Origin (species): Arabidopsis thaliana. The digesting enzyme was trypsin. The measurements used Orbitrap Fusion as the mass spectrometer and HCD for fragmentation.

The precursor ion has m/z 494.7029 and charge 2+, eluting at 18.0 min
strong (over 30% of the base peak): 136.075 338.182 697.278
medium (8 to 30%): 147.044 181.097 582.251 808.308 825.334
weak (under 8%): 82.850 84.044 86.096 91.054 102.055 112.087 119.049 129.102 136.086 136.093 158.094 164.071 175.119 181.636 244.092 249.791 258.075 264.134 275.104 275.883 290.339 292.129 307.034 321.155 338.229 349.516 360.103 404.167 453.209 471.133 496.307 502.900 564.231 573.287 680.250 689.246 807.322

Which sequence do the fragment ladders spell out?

A precursor at m/z 494.7029 with charge 2+ means a neutral mass of 987.391 Da.

y ladder as read from the C-terminus, with water plus a proton (19.018) as the base:
y1 175.119: +156.101 = R
y2 338.182: +163.063 = Y
y3 453.209: +115.027 = D
y4 582.251: +129.042 = E
y5 697.278: +115.027 = D
y6 825.334: +128.056 = Q
Last y ion to whole peptide (MH+): 163.06 = Y

With a calculated mass of 987.393 Da, YQDEDYR is the matched peptide.

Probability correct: 0.99
Marked peaks: 84.04 = immonium E-H2O; 102.06 = immonium E; 112.09 = immonium R-NH3; 136.08 = immonium Y; 158.09 = y1-NH3+; 175.12 = y1+; 244.09 = internal QD; 264.13 = a2+; 275.10 = b2-NH3+; 292.13 = b2+; 321.16 = y2-NH3+; 338.18 = y2+; 360.10 = internal DED; 404.17 = y6-H2O++; 453.21 = y3+; 582.25 = y4+; 680.25 = y5-NH3+; 697.28 = y5+; 807.32 = y6-H2O+; 808.31 = y6-NH3+; 825.33 = y6+